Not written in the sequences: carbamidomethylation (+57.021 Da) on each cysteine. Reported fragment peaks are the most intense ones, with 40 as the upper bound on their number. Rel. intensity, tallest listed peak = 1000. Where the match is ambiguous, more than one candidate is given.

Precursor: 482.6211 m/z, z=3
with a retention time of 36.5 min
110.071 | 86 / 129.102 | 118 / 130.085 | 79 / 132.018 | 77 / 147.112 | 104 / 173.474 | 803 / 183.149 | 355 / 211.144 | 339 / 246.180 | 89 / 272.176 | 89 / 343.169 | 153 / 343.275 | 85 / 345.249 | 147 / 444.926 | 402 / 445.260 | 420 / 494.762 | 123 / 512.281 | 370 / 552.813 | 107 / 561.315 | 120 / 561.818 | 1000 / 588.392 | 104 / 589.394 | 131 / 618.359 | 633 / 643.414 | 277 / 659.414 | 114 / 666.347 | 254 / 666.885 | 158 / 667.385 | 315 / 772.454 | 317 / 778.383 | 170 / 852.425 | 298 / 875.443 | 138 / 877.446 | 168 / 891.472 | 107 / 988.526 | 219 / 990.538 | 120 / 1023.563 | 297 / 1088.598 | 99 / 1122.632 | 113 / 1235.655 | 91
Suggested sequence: LPLVGGHEGAGIVVK
Est. probability: 0.99
Error: +0.9 ppm | Share of listed intensity explained: 64% | Protein: alcohol dehydrogenase (SJAG_01414, B6K422) | Organism: Schizosaccharomyces japonicus | Precursor neutral mass: 1444.841 Da | Residues whose order the peaks leave open: G5-H7, G9-G11
Annotated peaks:
147.11: y1
246.18: y2
345.25: y3
643.41: y7
772.45: y8
1023.56: y11
512.28: y11 2+
1122.63: y12
561.82: y12 2+
618.36: y13 2+
666.89: y14 2+
444.93: y14 3+
211.14: b2
988.53: b11
494.76: b11 2+
129.10: y1-H2O
130.09: y1-NH3
552.81: y12-H2O 2+
183.15: a2
561.32: PLVGGH internal
110.07: imm(H)
445.26: y14 3+ M+1

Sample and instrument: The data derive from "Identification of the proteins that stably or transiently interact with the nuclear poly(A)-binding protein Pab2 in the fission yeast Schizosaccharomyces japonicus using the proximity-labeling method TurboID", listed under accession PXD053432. Sample from Schizosaccharomyces japonicus. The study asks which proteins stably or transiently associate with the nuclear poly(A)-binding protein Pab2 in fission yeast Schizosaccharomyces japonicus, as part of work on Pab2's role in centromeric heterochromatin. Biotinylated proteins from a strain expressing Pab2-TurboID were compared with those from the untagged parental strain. The sample: material: vegetative cells; genotype: Pab2-TurboID fusion; treatment: bait: Pab2-TurboID proximity labeling; extract: streptavidin enrichment of biotinylated proteins. The protein sample was treated with trypsin for digestion. Spectra were recorded on Orbitrap Fusion using HCD fragmentation.